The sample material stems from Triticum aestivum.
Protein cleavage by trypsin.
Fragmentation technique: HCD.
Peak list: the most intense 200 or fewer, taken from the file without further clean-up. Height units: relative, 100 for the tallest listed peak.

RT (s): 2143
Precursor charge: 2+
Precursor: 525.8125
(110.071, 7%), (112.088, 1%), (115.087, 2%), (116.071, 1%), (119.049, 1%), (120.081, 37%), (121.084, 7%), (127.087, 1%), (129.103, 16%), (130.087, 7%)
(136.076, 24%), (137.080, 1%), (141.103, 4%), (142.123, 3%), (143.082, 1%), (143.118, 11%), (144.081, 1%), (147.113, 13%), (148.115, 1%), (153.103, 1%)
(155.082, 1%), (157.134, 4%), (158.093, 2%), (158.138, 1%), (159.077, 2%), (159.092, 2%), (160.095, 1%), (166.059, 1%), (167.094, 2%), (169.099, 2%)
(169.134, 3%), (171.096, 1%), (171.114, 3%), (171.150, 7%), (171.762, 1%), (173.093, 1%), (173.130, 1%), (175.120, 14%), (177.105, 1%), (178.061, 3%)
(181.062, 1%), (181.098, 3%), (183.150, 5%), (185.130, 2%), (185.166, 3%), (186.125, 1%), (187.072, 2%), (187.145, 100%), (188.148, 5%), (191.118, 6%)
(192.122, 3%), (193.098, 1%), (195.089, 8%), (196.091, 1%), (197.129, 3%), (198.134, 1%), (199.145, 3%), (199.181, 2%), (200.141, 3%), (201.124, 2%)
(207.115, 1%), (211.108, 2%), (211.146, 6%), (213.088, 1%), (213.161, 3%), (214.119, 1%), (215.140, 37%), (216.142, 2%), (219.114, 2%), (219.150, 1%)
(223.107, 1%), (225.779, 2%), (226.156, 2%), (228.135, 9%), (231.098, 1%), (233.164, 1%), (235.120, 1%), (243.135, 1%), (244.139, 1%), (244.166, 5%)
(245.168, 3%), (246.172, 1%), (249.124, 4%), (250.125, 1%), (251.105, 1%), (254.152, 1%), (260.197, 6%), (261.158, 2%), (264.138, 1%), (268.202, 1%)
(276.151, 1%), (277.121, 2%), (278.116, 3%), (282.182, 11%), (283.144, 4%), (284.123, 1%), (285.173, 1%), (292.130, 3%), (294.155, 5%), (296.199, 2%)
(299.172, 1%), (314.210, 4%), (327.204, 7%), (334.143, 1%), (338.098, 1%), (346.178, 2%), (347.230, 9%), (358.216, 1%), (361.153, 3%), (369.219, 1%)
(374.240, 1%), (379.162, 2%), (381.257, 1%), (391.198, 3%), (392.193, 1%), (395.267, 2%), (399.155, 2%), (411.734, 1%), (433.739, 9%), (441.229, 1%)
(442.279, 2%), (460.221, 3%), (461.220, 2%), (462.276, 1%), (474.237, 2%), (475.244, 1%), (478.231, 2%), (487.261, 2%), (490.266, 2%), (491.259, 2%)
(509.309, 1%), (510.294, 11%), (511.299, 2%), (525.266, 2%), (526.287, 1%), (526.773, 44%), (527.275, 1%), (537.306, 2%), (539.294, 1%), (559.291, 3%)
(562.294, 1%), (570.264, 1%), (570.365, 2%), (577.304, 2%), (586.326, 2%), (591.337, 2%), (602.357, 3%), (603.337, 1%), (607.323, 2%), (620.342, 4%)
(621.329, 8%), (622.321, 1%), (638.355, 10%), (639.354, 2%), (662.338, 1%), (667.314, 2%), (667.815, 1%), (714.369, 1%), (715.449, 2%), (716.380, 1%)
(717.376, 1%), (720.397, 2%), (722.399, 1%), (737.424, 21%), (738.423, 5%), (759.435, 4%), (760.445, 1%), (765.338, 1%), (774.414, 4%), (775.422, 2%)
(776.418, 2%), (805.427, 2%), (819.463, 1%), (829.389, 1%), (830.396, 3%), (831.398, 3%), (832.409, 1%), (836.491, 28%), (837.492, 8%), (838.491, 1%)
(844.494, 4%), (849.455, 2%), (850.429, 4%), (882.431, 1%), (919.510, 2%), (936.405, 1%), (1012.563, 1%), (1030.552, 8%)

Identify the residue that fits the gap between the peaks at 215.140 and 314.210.
With a residue mass of 99.068, valine (V) matches the gap of 99.070.

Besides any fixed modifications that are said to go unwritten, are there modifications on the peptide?
No, none.

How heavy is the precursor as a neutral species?
That works out to 1049.610 Da: (m/z − 1.00728) × 2.

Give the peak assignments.
- 147.113: y1 +K
- 260.197: y2 +I
- 347.230: y3 +S
- 510.294: y4 +Y
- 638.355: y5 +Q
- 737.424: y6 +V
- 836.491: y7 +V
- 215.140: b2 +TL
- 314.210: b3 +V
- 129.103: y1-18
- 130.087: y1-17
- 620.342: y5-18
- 621.329: y5-17
- 720.397: y6-17
- 819.463: y7-17
- 197.129: b2-18
- 296.199: b3-18
- 395.267: b4-18
- 774.414: b7-17
- 187.145: a2
- 171.150: int(VV-28)
- 173.130: int(SI-28)
- 185.166: int(LV-28)
- 199.145: int(VV)
- 200.141: int(VQ-28)
- 201.124: int(SI)
- 213.161: int(LV)
- 223.107: int(YS-28)
- 228.135: int(VQ)
- 251.105: int(YS)
- 292.130: int(QY)
- 327.204: int(VVQ)
- 361.153: int(QYS-18)
- 379.162: int(QYS)
- 391.198: int(VQY)
- 478.231: int(VQYS)
- 490.266: int(VVQY)
- 136.076: immonium Y
- 137.080: immonium Y 13C
- 148.115: y1 13C
- 188.148: a2 13C
- 198.134: b2-18 13C
- 216.142: b2 13C
- 511.299: y4 13C
- 639.354: y5 13C
- 738.423: y6 13C
- 775.422: b7-17 13C
- 837.492: y7 13C
- 838.491: y7 13C2

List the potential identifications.
- TLVVQYSIK, secure

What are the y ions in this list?
y1, y2, y3, y4, y5, y6 and y7.